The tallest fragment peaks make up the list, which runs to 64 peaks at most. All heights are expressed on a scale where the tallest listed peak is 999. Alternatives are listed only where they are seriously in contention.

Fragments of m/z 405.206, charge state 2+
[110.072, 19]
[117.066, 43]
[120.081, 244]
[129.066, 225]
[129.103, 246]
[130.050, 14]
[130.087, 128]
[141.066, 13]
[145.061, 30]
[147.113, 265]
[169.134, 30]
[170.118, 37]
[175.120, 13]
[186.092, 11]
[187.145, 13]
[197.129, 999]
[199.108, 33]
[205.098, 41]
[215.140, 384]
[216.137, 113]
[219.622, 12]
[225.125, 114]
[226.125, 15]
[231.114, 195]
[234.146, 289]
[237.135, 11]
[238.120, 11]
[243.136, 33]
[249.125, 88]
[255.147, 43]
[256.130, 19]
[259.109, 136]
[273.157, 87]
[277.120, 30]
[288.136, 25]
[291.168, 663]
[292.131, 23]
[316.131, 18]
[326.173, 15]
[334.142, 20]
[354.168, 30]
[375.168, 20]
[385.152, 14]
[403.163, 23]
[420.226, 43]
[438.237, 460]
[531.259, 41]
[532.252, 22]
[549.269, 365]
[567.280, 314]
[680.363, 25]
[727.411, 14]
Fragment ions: int GS-CO (117.066), imm F (120.081), y1-H2O (129.103), y1-NH3 (130.087), int GS (145.061), y1 (147.113), int FG (205.098), a2 (215.140), y2-H2O (216.137), y4^2 (219.622), b2-H2O (225.125), y2 (234.146), b2 (243.136), int EF-CO (249.125), int EF-H2O (259.109), y3-H2O (273.157), int EF (277.120), y3 (291.168), int FGS (292.131), int EFG-H2O (316.131), int EFG (334.142), b3-H2O (354.168), y4-H2O (420.226), y4 (438.237), y5-H2O (549.269), y5 (567.280), y6 (680.363)
Possible sequences: {"EIEFGSK": "99%"}
Modifications: none | Chemical formula: C36H56N8O13 | Cleavages seen: 6 of 6 | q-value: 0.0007 | Residues the ladder does not order: none

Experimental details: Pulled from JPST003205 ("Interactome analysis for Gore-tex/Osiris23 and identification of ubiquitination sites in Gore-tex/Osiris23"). The sample was taken from Drosophila melanogaster. enzyme=trypsin.